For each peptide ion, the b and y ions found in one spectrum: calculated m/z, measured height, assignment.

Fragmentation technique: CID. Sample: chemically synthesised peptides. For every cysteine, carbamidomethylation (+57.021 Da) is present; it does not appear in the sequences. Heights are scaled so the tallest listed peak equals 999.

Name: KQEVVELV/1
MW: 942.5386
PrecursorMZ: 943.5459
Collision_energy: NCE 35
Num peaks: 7
386.203 20 b3
485.272 70 b4
584.340 220 b5
687.392 20 y6
713.383 310 b6
815.451 40 y7
826.467 999 b7

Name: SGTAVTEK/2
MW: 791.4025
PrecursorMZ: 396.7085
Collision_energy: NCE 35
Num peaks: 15
145.061 259 b2
147.113 92 y1
246.108 426 b3
276.155 92 y2
317.146 222 b4
324.682 481 y6^2+
353.193 55 y7^2+
377.203 611 y3
416.214 222 b5
476.271 611 y4
517.262 55 b6
547.309 999 y5
646.304 148 b7
648.356 999 y6
705.378 92 y7

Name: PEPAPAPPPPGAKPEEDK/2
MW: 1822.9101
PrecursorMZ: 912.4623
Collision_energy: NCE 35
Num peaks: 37
324.155 30 b3
391.182 20 y3
395.193 100 b4
520.225 30 y4
534.272 30 y10^2+
563.282 140 b6
582.798 30 y11^2+
604.327 20 b13^2+
617.278 110 y5
631.325 280 y12^2+
652.854 20 b14^2+
660.335 60 b7
666.843 40 y13^2+
715.370 180 y14^2+
745.373 70 y6
750.888 70 y15^2+
757.388 20 b8
781.896 60 b16^2+
799.415 999 y16^2+
816.410 20 y7
839.410 410 b17^2+
854.441 80 b9
863.936 40 y17^2+
873.431 30 y8
951.493 10 b10
970.484 30 y9
1067.537 100 y10
1079.552 50 b12
1164.589 120 y11
1207.647 110 b13
1261.642 679 y12
1332.679 10 y13
1429.732 360 y14
1433.742 30 b15
1500.769 30 y15
1562.785 30 b16
1597.822 10 y16

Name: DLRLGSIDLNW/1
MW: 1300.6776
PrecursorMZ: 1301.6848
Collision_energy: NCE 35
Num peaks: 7
642.357 20 b6
755.441 290 b7
870.468 609 b8
983.552 60 b9
1073.574 30 y9
1097.595 70 b10
1186.658 999 y10

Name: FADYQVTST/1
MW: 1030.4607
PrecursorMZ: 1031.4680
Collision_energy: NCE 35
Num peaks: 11
334.140 40 b3
407.214 30 y4
497.203 40 b4
535.272 50 y5
625.262 240 b5
698.336 40 y6
724.330 999 b6
813.362 30 y7
825.378 739 b7
884.400 40 y8
912.410 939 b8

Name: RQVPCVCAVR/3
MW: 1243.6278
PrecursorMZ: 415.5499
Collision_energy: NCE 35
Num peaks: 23
175.119 108 y1
192.621 40 b3^2+
241.148 54 b4^2+
253.131 338 y4^2+
274.187 189 y2
285.167 54 b2
302.665 203 y5^2+
321.163 432 b5^2+
345.224 216 y3
370.697 635 b6^2+
382.681 27 y6^2+
384.235 500 b3
431.207 837 y7^2+
450.713 351 b7^2+
481.288 54 b4
486.231 122 b8^2+
505.255 999 y4
535.765 81 b9^2+
604.324 391 y5
641.319 283 b5
740.387 122 b6
764.354 27 y6
861.407 13 y7

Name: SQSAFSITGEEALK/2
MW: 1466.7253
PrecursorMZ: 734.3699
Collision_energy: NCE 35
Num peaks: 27
216.098 60 b2
260.197 30 y2
303.130 40 b3
331.234 60 y3
374.167 60 b4
460.277 110 y4
521.235 150 b5
547.790 30 y10^2+
583.309 30 y11^2+
589.319 90 y5
608.267 90 b6
626.825 70 y12^2+
646.341 609 y6
690.854 90 y13^2+
721.352 200 b7
747.388 889 y7
822.399 150 b8
860.472 320 y8
879.421 30 b9
947.504 999 y9
1008.463 50 b10
1094.573 679 y10
1137.506 50 b11
1165.610 220 y11
1208.543 40 b12
1252.642 619 y12
1321.627 160 b13

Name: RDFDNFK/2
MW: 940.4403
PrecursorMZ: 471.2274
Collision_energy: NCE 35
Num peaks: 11
147.113 90 y1
262.129 20 y4^2+
272.135 100 b2
294.181 120 y2
408.224 659 y3
419.204 40 b3
534.231 999 b4
648.274 460 b5
670.320 90 y5
785.346 30 y6
795.342 559 b6

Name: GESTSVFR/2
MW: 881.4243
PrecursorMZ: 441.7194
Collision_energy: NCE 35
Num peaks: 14
175.119 45 y1
187.071 373 b2
274.103 104 b3
322.187 179 y2
348.687 89 y6^2+
375.151 60 b4
413.209 15 y7^2+
421.256 179 y3
462.183 75 b5
508.288 239 y4
561.251 104 b6
609.336 194 y5
696.367 999 y6
708.320 45 b7

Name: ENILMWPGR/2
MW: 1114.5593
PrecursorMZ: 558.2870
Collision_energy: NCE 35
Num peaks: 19
175.119 80 y1
232.140 20 y2
244.093 70 b2
323.660 20 y5^2+
329.193 839 y3
357.177 160 b3
380.202 20 y6^2+
436.744 40 y7^2+
470.261 160 b4
493.766 80 y8^2+
515.273 999 y4
601.301 260 b5
646.313 400 y5
759.397 330 y6
787.381 160 b6
872.481 80 y7
884.433 30 b7
941.455 40 b8
986.524 20 y8

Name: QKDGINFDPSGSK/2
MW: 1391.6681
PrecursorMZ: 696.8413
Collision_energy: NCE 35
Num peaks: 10
475.251 999 y5
568.765 74 y11^2+
590.278 111 y6
623.789 37 b12^2+
632.812 74 y12^2+
737.346 74 y7
851.389 222 y8
918.432 370 b8
1021.495 74 y10
1136.522 148 y11

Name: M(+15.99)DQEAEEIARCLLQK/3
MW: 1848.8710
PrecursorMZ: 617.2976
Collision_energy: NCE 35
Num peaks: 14
263.070 83 b2
391.128 111 b3
444.758 111 y7^2+
501.340 139 y4
520.171 55 b4
565.821 166 y9^2+
595.261 55 b10^2+
630.342 416 y10^2+
665.861 860 y11^2+
675.277 28 b11^2+
730.382 999 y12^2+
731.819 250 b12^2+
794.412 916 y13^2+
851.925 500 y14^2+

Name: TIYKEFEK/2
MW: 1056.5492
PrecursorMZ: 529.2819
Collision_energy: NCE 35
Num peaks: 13
215.139 140 b2
276.155 20 y2
378.202 30 b3
422.216 410 y6^2+
423.224 100 y3
478.758 90 y7^2+
506.297 30 b4
552.266 110 y4
635.340 30 b5
680.361 160 y5
782.408 30 b6
843.425 999 y6
911.451 120 b7

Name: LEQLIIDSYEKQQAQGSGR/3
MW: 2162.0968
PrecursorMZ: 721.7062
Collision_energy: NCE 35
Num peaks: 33
243.134 70 b2
319.172 20 y3
371.193 140 b3
376.194 110 y4
480.254 90 y9^2+
484.277 160 b4
504.252 140 y5
544.776 60 y10^2+
575.290 230 y6
597.361 230 b5
626.307 80 y11^2+
666.856 10 b11^2+
669.823 190 y12^2+
703.348 120 y7
710.445 210 b6
727.337 10 y13^2+
730.885 30 b12^2+
783.879 999 y14^2+
794.914 220 b13^2+
825.472 40 b7
830.433 160 b14^2+
831.407 160 y8
840.421 639 y15^2+
894.462 110 b15^2+
896.963 430 y16^2+
912.504 20 b8
922.973 20 b16^2+
959.502 20 y9
960.992 719 y17^2+
966.489 40 b17^2+
1025.514 60 y18^2+
1204.610 30 b10
1332.705 10 b11